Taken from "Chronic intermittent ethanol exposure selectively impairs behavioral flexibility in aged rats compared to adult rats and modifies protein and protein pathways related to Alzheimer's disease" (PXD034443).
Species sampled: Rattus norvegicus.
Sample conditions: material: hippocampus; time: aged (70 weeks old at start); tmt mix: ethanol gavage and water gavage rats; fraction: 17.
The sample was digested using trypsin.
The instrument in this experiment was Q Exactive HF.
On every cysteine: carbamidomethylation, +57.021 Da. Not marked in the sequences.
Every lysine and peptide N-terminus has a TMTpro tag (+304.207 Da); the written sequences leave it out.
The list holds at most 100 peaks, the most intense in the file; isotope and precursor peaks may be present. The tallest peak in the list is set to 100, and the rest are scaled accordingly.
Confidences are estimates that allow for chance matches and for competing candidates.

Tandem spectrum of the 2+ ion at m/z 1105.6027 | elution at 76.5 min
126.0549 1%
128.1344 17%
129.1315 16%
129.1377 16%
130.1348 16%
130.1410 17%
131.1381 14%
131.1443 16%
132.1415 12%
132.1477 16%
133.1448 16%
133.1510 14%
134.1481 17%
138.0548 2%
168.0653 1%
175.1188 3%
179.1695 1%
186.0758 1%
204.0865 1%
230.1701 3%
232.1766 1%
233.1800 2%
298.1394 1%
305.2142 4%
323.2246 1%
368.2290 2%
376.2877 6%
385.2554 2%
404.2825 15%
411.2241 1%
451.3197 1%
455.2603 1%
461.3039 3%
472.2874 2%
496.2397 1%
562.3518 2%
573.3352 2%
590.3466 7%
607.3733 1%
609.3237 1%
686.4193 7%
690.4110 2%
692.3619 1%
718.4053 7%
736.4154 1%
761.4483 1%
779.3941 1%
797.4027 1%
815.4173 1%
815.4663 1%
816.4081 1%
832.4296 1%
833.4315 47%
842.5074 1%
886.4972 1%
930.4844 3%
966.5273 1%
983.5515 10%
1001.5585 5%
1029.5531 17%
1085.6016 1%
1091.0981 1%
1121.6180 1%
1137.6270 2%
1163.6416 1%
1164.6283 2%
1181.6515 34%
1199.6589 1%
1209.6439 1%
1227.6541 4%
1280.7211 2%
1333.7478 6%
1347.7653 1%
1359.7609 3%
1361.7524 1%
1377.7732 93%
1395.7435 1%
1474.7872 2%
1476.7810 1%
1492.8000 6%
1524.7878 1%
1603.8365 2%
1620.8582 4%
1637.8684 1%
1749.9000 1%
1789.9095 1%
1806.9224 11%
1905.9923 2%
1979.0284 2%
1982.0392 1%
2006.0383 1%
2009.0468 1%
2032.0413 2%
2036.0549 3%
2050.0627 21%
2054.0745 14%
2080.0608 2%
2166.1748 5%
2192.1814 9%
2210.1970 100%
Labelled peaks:
- y1 +R, 175.12
- y3 +PI, 385.26
- y4 +S, 472.29
- y5 +T, 573.34
- y6 +L, 686.42
- y7 +E, 815.47
- y8 +A, 886.50
- y9 +P, 983.55
- y11 +PT, 1181.65
- y12 +V, 1280.72
- y13 +P, 1377.77
- y14 +D, 1492.80
- y15 +Q, 1620.86
- y16 +E, 1749.90
- y17 +G, 1806.92
- b1 +V, 404.28
- b2 +G, 461.30
- b3 +E, 590.35
- b4 +Q, 718.41
- b5 +D, 833.43
- b6 +P, 930.48
- b7 +V, 1029.55
- b9 +PT, 1227.65
- b11 +PA, 1395.74
- b12 +E, 1524.79
- b13 +L, 1637.87
- y3-NH3, 368.23
- y4-NH3, 455.26
- y9-NH3, 966.53
- y11-H2O, 1163.64
- y11-NH3, 1164.63
- y13-H2O, 1359.76
- y14-H2O, 1474.79
- y15-NH3, 1603.84
- y17-NH3, 1789.91
- b5-H2O, 815.42
- b5-NH3, 816.41
- b9-H2O, 1209.64
- a1, 376.29
- a3, 562.35
- a4, 690.41
- a7, 1001.56
- a9, 1199.66
- p, 2210.20
- internal PAE, 298.14
- internal PAEL, 411.22
- internal PTPAE, 496.24
- internal PTPAEL, 609.32
- cleaved tag, 305.21
- reporter, 128.13
- reporter, 129.13
- reporter, 129.14
- reporter, 130.13
- reporter, 130.14
- reporter, 131.14
- reporter, 131.14
- reporter, 132.14
- reporter, 132.15
- reporter, 133.14
- reporter, 133.15
- reporter, 134.15
Matches:
- VGEQDPVPTPAELTSPIR [99%]
Modifications: only the fixed ones; Monoisotopic mass: 2209.1915 Da; Error: -0.3 ppm; Backbone bonds with an ion: 15 of 17; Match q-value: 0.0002